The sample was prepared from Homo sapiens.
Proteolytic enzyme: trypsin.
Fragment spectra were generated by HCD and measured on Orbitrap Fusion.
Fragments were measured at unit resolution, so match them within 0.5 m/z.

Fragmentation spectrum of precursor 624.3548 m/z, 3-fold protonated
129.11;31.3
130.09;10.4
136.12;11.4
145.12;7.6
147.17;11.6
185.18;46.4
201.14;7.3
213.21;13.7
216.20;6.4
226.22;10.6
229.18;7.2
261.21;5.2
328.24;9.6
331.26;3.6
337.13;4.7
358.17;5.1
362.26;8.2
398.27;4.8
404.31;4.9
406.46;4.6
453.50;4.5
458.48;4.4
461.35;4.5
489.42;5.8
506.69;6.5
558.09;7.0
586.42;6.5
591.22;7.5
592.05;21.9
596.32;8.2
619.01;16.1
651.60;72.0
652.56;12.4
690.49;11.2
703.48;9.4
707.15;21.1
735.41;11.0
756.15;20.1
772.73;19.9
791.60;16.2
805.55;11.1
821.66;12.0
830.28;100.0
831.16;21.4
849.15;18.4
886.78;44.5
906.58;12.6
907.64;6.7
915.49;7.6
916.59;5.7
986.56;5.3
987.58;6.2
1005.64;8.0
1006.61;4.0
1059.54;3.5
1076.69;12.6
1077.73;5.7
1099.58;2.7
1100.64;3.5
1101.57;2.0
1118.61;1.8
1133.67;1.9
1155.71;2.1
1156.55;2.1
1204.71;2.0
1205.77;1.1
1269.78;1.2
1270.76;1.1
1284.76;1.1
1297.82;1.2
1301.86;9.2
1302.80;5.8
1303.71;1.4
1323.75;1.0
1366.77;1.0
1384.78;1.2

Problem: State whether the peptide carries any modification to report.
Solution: None.

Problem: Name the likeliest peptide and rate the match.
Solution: VLDLEPKAVTDQTVSKK
ID confidence: 99%

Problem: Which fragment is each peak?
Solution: y15(2+) at 830.28; y12(2+) at 651.60; a2 at 185.18; y16(2+) at 886.78; y1-H2O at 129.11; y13-H2O(2+) at 707.15; y14(2+) at 772.73; b2 at 213.21; y8 at 906.58; y10 at 1076.69; y1 at 147.17; y6 at 690.49; y7 at 805.55; b3 at 328.24; y12 at 1301.86; y3 at 362.26; y9 at 1005.64; y8 M+1 at 907.64; y9-H2O at 987.58; y12 M+1 at 1302.80; y10 M+1 at 1077.73; b7(2+) at 398.27; y4 at 461.35; y9 M+1 at 1006.61; y11 at 1204.71; y11 M+1 at 1205.77

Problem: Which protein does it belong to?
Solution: Coilin (COIL, P38432), residues 145 to 161.

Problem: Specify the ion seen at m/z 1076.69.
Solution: Assignment for m/z 1076.69: y10, i.e. the last 10 residues (AVTDQTVSKK), charge 1+.

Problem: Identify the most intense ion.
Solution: That's y15(2+) at m/z 830.28, in other words the last 15 residues (DLEPKAVTDQTVSKK), charge 2+.